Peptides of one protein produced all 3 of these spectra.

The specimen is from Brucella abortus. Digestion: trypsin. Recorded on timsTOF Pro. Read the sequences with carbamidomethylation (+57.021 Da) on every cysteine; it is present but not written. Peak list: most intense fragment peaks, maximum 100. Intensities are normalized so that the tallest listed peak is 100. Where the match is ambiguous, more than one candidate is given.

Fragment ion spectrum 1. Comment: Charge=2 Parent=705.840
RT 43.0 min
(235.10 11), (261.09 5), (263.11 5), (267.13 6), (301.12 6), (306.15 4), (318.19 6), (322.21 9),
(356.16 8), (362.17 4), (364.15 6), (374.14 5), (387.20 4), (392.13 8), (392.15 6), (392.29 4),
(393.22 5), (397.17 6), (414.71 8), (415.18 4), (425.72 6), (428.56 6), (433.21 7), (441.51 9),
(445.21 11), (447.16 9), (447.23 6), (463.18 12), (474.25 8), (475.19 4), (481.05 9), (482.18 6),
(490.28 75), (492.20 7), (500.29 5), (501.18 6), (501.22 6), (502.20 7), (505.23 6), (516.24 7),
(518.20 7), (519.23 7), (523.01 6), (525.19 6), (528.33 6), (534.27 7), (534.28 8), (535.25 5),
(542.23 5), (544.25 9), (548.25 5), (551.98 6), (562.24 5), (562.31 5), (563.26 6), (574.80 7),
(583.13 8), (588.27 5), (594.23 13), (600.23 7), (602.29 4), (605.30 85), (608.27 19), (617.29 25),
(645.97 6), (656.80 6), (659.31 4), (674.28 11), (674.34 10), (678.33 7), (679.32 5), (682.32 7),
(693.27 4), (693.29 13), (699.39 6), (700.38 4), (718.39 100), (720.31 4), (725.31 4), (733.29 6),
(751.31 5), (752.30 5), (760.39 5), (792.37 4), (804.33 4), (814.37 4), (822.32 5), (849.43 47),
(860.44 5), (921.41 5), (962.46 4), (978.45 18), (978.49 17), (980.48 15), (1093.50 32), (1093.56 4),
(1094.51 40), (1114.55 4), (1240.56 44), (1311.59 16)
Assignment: VAFDEMLDPAFR
Estimated probability: 99%
Ions assigned: y6 (718.39), y5 (605.30), y4 (490.28), y7 (849.43), y10 (1240.56), y9+i (1094.51), y9 (1093.50), y8 (978.49), y11 (1311.59), b6 (693.29), AFDE internal (463.18), b5-H2O (544.25), b4 (433.21), b3 (318.19), y3 (393.22), b5 (562.24), b8 (921.41), y5-NH3 (588.27), y6-H2O (700.38)

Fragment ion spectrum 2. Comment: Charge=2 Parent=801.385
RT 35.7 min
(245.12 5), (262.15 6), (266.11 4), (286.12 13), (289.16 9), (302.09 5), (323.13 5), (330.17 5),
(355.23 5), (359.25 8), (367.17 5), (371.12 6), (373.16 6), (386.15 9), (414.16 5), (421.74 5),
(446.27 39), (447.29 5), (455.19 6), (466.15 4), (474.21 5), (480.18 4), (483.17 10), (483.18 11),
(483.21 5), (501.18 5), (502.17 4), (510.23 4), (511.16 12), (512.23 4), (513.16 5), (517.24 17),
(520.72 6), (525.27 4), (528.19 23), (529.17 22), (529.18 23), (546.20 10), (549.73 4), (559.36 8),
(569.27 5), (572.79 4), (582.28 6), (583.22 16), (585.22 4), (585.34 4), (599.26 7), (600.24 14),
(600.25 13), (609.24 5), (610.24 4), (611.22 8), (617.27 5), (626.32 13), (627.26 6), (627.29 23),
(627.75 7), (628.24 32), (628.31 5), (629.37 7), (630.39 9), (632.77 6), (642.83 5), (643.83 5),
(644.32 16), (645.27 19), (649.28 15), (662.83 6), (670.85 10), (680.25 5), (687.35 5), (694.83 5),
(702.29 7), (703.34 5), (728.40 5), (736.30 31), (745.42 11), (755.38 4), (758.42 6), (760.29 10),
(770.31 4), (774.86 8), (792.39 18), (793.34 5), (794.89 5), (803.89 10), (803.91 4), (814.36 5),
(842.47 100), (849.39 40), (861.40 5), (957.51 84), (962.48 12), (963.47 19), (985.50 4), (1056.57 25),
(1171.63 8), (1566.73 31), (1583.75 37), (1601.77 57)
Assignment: EMGNNVDPDAILASR
Estimated probability: 99%
Ions assigned: y8 (842.47), y9 (957.51), prec (1601.77), y4 (446.27), b6-NH3 (628.24), y10 (1056.57), b5-H2O (528.19), b5-NH3 (529.17), b6 (645.27), prec-H2O^2 (792.39), GNN internal (286.12), y7 (745.42), b5 (546.20), b7 (760.29), y6 (630.39), y5 (559.36), y2 (262.15), b6-H2O (627.26), y13-NH3^2 (662.83), y12^2 (642.83), y8^2 (421.74), y2-NH3 (245.12), y7-NH3 (728.40)

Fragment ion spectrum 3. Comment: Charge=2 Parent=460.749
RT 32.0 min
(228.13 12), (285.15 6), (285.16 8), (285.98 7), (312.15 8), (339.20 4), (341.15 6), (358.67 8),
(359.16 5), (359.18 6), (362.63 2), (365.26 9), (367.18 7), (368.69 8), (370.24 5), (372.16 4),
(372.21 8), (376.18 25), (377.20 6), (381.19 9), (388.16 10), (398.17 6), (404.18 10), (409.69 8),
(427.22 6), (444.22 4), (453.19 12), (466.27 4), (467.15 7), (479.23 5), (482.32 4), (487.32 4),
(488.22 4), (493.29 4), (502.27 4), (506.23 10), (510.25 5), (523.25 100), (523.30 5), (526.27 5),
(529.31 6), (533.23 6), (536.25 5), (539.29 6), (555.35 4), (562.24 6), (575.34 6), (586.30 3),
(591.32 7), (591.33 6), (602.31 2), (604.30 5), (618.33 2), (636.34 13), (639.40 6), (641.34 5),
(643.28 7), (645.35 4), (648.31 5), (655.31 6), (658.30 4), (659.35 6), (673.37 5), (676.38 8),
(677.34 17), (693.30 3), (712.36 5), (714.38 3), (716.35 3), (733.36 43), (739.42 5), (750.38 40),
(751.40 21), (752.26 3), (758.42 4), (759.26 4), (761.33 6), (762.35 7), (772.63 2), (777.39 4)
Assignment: GLNIFNDK
Estimated probability: 99%
Ions assigned: y4 (523.25), y6-NH3 (733.36), y6 (750.38), y5 (636.34), y4-NH3 (506.23), b3 (285.16), y6-NH3^2 (367.18), b6 (659.35), y3-NH3 (359.16), b6-H2O (641.34), y5-H2O (618.33)

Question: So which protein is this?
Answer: Aminopeptidase N (pepN, Q57EC3).

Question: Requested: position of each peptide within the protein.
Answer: GLNIFNDK (276-283), VAFDEMLDPAFR (613-624), EMGNNVDPDAILASR (639-653).

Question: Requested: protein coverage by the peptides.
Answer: covered=35; length=883 residues; coverage=4%